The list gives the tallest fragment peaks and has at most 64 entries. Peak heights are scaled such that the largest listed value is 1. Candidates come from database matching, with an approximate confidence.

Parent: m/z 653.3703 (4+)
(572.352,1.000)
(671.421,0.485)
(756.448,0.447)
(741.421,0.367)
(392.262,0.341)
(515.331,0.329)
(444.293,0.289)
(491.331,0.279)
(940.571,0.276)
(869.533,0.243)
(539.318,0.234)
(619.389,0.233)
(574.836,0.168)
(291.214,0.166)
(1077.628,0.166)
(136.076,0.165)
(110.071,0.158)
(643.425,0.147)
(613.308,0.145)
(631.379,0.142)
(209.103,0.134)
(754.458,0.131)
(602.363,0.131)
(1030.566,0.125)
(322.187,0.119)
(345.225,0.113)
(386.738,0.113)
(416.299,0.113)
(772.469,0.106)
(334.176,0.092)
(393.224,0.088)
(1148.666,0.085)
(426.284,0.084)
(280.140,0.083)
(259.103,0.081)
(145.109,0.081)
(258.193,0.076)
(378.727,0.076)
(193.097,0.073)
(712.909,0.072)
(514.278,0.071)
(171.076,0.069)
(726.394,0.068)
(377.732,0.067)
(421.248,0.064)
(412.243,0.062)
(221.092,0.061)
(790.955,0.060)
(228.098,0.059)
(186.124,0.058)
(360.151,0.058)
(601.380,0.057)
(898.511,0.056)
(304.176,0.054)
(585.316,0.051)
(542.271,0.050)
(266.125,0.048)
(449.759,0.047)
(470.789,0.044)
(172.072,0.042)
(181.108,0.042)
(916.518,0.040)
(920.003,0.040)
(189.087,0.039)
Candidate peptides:
1. [iTRAQ4plex]-ISVAGVTSGNVGYLAHAIHQVTK[iTRAQ4plex], 99%
Mods: an iTRAQ 4-plex tag on the N-terminus and an iTRAQ 4-plex tag on K23; Precursor error: -0.5 ppm; Matched intensity: 90%; Cleavages seen: 21 of 22; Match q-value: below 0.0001; Protein match: Aspartate aminotransferase, mitochondrial (Got2, P05202); Location: 408-430; Organism: Mus musculus
Annotation: 291.214 = y1; 392.262 = y2; 491.331 = y3; 619.389 = y4; 756.448 = y5; 378.727 = y5²⁺; 869.533 = y6; 940.571 = y7; 470.789 = y7²⁺; 1077.628 = y8; 539.318 = y8²⁺; 1148.666 = y9; 574.836 = y9²⁺; 631.379 = y10²⁺; 712.909 = y11²⁺; 741.421 = y12²⁺; 790.955 = y13²⁺; 920.003 = y16²⁺; 258.193 = b1; 345.225 = b2; 444.293 = b3; 515.331 = b4; 572.352 = b5; 671.421 = b6; 772.469 = b7; 916.518 = b9; 1030.566 = b10; 601.380 = y4-H2O; 602.363 = y4-NH3; 426.284 = b3-H2O; 754.458 = b7-H2O; 898.511 = b9-H2O; 416.299 = a3; 643.425 = a6; 171.076 = internal-TS-H2O; 172.072 = internal-GN; 181.108 = internal-AH-CO; 189.087 = internal-TS; 193.097 = internal-GY-CO; 209.103 = internal-AH; 221.092 = internal-GY; 259.103 = internal-SGN; 266.125 = internal-HQ; 280.140 = internal-AHA; 322.187 = internal-LAH; 334.176 = internal-GYL; 360.151 = internal-TSGN; 393.224 = internal-LAHA; 110.071 = imm H; 136.076 = imm Y; 145.109 = cleaved tag

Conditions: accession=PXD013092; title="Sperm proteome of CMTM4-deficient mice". Sample: Mus musculus. The digestion used trypsin. The peptides were measured on Q Exactive.